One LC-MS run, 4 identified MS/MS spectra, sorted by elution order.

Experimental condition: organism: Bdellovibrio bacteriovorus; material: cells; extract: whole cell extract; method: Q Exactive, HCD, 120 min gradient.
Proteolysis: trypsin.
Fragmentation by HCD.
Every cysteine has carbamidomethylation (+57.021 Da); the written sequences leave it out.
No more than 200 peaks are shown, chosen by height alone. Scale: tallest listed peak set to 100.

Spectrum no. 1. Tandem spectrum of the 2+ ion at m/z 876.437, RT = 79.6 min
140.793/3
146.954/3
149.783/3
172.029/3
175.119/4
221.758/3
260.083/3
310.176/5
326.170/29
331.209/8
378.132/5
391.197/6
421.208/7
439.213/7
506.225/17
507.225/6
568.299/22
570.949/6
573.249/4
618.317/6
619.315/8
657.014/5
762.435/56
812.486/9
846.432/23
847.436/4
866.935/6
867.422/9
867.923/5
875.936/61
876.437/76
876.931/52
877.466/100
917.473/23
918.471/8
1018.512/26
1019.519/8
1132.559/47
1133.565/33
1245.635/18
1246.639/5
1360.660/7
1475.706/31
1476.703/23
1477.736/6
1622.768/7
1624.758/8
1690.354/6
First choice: KFDDINTAEVTGEGVR at M+1 - secure, 99%
Order taken from the database: E9-V10, T11-E13, G14-V15
Ion assignments: {"876.437": "precursor^2+i", "875.936": "precursor^2", "876.931": "precursor^2+2i", "1132.559": "y11", "1133.565": "y11+i", "1475.706": "y14", "1018.512": "y10", "1476.703": "y14+i", "917.473": "y9", "846.432": "y8", "1245.635": "y12", "506.225": "b4", "867.422": "precursor-NH3^2", "331.209": "y3", "619.315": "b5", "1019.519": "y10+i", "918.471": "y9+i", "1360.660": "y13", "1622.768": "y15", "391.197": "b3", "866.935": "precursor-H2O^2", "618.317": "y6", "507.225": "b4+i", "378.132": "FDD internal", "1246.639": "y12+i", "867.923": "precursor-NH3^2+i", "175.119": "y1", "847.436": "y8+i"}

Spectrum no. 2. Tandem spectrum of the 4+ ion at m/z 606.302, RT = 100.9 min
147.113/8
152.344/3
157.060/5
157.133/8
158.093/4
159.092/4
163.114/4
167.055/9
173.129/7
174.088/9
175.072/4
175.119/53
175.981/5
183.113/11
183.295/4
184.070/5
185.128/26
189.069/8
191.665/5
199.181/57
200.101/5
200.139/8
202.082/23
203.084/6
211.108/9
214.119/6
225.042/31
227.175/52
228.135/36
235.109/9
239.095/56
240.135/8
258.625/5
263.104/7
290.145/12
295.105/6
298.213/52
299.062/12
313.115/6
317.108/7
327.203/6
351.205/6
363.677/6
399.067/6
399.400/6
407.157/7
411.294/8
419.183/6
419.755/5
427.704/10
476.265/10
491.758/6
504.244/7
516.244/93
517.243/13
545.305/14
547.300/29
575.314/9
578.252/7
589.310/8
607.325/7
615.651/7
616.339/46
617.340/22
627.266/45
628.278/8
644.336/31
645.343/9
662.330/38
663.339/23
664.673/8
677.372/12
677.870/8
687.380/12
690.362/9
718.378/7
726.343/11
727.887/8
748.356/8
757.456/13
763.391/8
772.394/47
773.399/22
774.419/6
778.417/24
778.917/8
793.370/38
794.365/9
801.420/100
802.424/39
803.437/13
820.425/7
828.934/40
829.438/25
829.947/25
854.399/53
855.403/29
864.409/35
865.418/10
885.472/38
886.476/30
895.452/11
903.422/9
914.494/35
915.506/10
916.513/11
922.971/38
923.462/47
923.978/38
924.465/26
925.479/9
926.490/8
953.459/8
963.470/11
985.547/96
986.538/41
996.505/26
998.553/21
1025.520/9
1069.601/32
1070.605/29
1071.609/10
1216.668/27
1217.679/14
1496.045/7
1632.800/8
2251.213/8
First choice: INSDFGMTTTHFAILQKPEDR at M+1 - secure, 99%
Order taken from the database: I1-N2, S3-D4, G6-M7
Ion assignments: {"516.244": "y4", "175.119": "y1", "298.213": "AIL internal", "772.394": "y6", "828.934": "y14^2", "885.472": "y7", "922.971": "y16^2", "228.135": "b2", "1069.601": "y9", "644.336": "y5", "886.476": "y7+i", "1070.605": "y9+i", "1216.668": "y10", "996.505": "y17^2", "829.438": "y14^2+i", "829.947": "y14^2+2i", "778.417": "y13^2", "773.399": "y6+i", "998.553": "y8", "1217.679": "y10+i", "517.243": "y4+i", "677.372": "y11^2", "290.145": "y2", "1071.609": "y9+2i", "211.108": "b2-NH3", "645.343": "y5+i", "677.870": "y11^2+i", "778.917": "y13^2+i", "727.887": "y12^2", "664.673": "y17^3", "200.139": "a2", "820.425": "y14-NH3^2", "407.157": "SDFG internal", "317.108": "NSD internal", "615.651": "y16^3", "419.183": "y3", "258.625": "y4^2", "158.093": "y1-NH3"}

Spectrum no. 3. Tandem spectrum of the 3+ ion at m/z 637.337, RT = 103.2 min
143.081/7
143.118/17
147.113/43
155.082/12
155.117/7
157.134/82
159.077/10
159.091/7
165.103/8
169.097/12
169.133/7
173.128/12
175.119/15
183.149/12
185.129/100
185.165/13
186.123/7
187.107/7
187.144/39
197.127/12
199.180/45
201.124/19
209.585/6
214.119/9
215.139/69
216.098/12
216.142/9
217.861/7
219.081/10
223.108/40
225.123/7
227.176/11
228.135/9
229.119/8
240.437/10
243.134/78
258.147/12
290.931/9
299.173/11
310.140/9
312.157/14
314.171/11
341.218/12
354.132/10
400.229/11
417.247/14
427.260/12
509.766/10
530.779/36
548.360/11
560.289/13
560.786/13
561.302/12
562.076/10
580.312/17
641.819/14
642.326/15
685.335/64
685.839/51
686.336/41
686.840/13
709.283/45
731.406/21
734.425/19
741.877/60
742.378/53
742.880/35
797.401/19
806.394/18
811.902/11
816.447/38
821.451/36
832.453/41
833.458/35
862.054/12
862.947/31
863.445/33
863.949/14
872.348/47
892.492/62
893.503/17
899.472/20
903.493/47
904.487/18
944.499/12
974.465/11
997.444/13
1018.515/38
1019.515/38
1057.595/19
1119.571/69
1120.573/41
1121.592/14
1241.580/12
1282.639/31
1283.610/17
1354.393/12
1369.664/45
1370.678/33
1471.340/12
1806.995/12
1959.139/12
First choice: LALELSYTDATGLREEK at M+1 - secure, 99%
Order taken from the database: L1-A2, G12-L13, R14-E16
Ion assignments: {"185.129": "b2", "157.134": "a2", "1119.571": "y10", "685.335": "y12^2", "741.877": "y13^2", "742.378": "y13^2+i", "685.839": "y12^2+i", "903.493": "y8", "1369.664": "y12", "147.113": "y1", "832.453": "y7", "1120.573": "y10+i", "686.336": "y12^2+2i", "1018.515": "y9", "1019.515": "y9+i", "742.880": "y13^2+2i", "833.458": "y7+i", "863.445": "y15^2+i", "1370.678": "y12+i", "862.947": "y15^2", "1282.639": "y11", "731.406": "y6", "797.401": "y14-H2O^2", "806.394": "y14^2", "642.326": "y11^2+i", "863.949": "y15^2+2i", "641.819": "y11^2", "560.786": "y10^2+i", "560.289": "y10^2", "686.840": "y12^2+3i", "427.260": "b4", "258.147": "y2-H2O", "561.302": "y4", "314.171": "ALE internal", "509.766": "y9^2"}

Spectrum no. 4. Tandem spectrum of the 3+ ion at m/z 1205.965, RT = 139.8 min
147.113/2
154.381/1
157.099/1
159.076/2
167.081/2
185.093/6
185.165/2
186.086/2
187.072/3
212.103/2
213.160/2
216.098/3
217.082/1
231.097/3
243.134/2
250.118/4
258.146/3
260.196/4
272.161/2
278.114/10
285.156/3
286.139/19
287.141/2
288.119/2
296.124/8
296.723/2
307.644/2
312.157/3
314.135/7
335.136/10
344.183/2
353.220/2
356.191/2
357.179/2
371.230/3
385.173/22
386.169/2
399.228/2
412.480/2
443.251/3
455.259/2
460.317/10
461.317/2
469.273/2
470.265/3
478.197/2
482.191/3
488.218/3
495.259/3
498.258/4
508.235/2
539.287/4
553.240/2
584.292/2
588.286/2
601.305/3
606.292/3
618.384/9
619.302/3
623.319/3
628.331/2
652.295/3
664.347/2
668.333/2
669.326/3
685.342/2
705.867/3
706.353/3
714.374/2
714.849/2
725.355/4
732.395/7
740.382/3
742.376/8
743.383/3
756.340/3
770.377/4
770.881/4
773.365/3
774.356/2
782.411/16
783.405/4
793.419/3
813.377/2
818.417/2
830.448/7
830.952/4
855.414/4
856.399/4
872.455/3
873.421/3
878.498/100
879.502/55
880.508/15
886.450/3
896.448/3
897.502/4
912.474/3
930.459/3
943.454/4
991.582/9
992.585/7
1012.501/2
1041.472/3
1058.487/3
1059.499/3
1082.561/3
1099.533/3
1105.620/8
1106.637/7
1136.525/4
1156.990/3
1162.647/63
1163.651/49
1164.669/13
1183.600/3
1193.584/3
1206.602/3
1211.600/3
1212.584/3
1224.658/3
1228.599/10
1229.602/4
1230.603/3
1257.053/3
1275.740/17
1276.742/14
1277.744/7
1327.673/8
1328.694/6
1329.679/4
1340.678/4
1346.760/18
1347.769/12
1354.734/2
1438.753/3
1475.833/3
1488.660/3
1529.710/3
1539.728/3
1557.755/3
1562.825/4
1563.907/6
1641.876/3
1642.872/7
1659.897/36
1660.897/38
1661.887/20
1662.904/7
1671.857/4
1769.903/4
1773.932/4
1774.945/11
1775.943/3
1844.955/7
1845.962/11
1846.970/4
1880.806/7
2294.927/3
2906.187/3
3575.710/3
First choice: GEVLGTNAMGQGIVTELVANPSEAIGNIPYSASLLK at M+2 - probable, 85%; or GEVLGTNAMGQGIVTELVAN[+0.9840]PSEAIGNIPYSASLLK at M+1 - outside chance, 15%
The extra dalton could be deamidation or an isotope peak.
Order taken from the database: G1-E2, G5-A8, G10-Q11, G12-I13, T15-E16, L17-V18, P29-Y30, S31-A32, S33-L34
Ion assignments (best match): {"878.498": "y8", "1162.647": "y11", "879.502": "y8+i", "1163.651": "y11+i", "1660.897": "y16+i", "1659.897": "y16", "385.173": "PSEA internal", "1661.887": "y16+2i", "286.139": "b3", "1346.760": "y13", "1275.740": "y12", "880.508": "y8+2i", "1276.742": "y12+i", "1347.769": "y13+i", "1774.945": "y17+i", "1845.962": "y18+i", "460.317": "y4", "1228.599": "b13", "991.582": "y9", "618.384": "y6", "1327.673": "b14", "742.376": "b8", "296.124": "PSE-H2O internal", "1105.620": "y10", "1662.904": "y16+3i", "1277.744": "y12+2i", "992.585": "y9+i", "1642.872": "y16-NH3", "314.135": "PSE internal", "830.448": "y16^2", "1844.955": "y18", "185.093": "PS internal", "498.258": "PSEAI internal", "725.355": "b8-NH3", "855.414": "b9-H2O", "1229.602": "b13+i", "830.952": "y16^2+i", "1562.825": "y15", "856.399": "b9-NH3", "539.287": "b6-H2O", "1769.903": "b18", "1846.970": "y18+2i", "1773.932": "y17", "260.196": "y2", "1041.472": "b11-NH3", "443.251": "IVTE internal", "1557.755": "b16", "231.097": "TE internal", "1058.487": "b11", "873.421": "b9", "285.156": "VAN internal", "258.146": "a3", "1475.833": "y14", "371.230": "a4", "1641.876": "y16-H2O", "187.072": "b2", "1230.603": "b13+2i", "1775.943": "y17+2i", "1059.499": "b11+i", "216.098": "TN internal", "1539.728": "b16-H2O", "743.383": "b8+i", "714.374": "a8", "399.228": "b4", "461.317": "y4+i", "213.160": "VL internal", "272.161": "LGT internal", "344.183": "TEL internal", "167.081": "PS-H2O internal", "186.086": "NA internal", "288.119": "SEA internal", "185.165": "VL-CO internal", "159.076": "a2", "287.141": "b3+i", "147.113": "y1", "243.134": "EL internal", "212.103": "NP internal", "356.191": "GQGI internal", "217.082": "SE internal", "157.099": "PS-CO internal"}